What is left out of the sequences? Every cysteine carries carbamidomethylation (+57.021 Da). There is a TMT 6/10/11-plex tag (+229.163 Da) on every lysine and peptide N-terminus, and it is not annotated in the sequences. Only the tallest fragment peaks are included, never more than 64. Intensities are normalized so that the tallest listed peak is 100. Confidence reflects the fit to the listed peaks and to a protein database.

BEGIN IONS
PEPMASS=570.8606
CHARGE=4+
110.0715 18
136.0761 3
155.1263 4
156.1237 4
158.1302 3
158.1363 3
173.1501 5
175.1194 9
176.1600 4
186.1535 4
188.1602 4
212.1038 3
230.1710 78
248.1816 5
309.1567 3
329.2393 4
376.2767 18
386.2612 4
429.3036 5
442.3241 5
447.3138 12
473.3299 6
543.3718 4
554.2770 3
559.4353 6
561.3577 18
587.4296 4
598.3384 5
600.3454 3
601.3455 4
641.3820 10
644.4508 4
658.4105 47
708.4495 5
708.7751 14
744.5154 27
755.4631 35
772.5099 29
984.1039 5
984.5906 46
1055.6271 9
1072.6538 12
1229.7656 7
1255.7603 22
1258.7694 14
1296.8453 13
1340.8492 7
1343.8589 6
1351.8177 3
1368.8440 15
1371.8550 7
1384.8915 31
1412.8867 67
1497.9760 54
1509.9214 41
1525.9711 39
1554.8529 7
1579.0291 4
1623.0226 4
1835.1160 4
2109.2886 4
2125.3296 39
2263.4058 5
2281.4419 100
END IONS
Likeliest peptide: KGQPDAKIPPNAK - confident, 99%
Modified residues: only the fixed ones; Precursor mass error: -0.2 ppm; Cleavages seen: 11 of 12; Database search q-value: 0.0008; Species: Homo sapiens; Measured neutral mass: 2279.413 Da
Fragment annotation: {"y(1)": 376.2767, "y(2)": 447.3138, "y(3)": 561.3577, "y(4)": 658.4105, "y(5)": 755.4631, "y(8)": 1296.8453, "b(1)": 587.4296, "b(2)": 644.4508, "b(3)": 772.5099, "b(5)": 984.5906, "b(6)": 1055.6271, "b(7)": 1412.8867, "b(8)": 1525.9711, "b(9)": 1623.0226, "y(2)-H2O": 429.3036, "y(4)-NH3": 641.3820, "a(1)": 559.4353, "a(3)": 744.5154, "a(7)": 1384.8915, "a(8)": 1497.9760, "int(PPN)": 309.1567, "cleaved tag": 230.1710}

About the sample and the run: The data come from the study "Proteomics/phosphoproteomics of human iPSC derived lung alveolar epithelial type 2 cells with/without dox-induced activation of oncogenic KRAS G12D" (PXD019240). The sample was obtained from Homo sapiens. Sample details: strain: iPSC line with NKX2-1 GFP and SFTPC tdTomato reporters; material: iPSC-derived alveolar epithelial type 2 cells; genotype: doxycycline-inducible KRAS G12D in AAVS1; extract: whole proteome; tmt mix: doxycycline vs vehicle. The protease used was trypsin. Instrument for these spectra: Q Exactive HF-X. Fragments with a clear isotope pattern were recalculated as singly charged ions.